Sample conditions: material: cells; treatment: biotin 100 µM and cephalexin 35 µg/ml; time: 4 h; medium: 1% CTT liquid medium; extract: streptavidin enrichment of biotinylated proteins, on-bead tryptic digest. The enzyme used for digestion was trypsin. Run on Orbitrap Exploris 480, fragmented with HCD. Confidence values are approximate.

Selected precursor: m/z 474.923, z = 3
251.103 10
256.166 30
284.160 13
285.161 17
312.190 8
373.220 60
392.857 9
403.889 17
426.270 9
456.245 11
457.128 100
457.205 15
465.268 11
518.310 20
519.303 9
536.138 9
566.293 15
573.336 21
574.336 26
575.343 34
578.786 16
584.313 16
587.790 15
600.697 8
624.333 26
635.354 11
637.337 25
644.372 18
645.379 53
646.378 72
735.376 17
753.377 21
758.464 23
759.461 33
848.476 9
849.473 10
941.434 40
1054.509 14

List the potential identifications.
LAALLGMEGWHPK
Assignment confidence: very high
Not ruled out: nothing close

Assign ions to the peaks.
b3 = 256.166, y4++ = 284.160, y10++ = 584.313, y5 = 624.333, y6-H2O = 735.376, y6 = 753.377, y8 = 941.434, y9 = 1054.509